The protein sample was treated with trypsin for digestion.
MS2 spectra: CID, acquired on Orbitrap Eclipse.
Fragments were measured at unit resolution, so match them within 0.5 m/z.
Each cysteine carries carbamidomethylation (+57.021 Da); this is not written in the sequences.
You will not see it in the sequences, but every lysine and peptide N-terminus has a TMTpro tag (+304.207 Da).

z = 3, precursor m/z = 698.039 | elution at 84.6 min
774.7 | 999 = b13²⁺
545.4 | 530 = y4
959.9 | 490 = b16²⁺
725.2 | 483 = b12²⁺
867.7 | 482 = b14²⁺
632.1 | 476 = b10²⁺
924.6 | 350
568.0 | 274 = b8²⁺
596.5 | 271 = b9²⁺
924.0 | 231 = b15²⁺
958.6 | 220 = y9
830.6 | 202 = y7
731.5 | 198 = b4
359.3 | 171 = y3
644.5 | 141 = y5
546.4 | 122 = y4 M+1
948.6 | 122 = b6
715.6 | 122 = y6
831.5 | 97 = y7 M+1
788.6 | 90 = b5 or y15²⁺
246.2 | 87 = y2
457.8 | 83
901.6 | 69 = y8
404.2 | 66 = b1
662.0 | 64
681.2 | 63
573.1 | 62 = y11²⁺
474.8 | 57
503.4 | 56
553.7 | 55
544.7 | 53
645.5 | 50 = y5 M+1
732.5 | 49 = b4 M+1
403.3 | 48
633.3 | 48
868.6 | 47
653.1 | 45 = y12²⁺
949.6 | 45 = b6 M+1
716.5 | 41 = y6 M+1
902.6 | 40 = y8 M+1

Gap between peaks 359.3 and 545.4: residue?
With a residue mass of 186.1, tryptophan (W) matches the gap of 186.1.

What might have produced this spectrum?
VLDVGCGEGADAVWLAR
Probability: 0.90

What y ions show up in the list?
y2, y3, y4, y5, y6, y7, y8, y9, y11 and y12.

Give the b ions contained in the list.
b1, b4, b6, b8, b9, b10, b12, b13, b14, b15 and b16.

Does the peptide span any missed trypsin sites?
Missed cleavages: none.

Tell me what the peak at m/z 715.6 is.
m/z 715.6, ion y6, the last 6 residues (AVWLAR), charge 1+.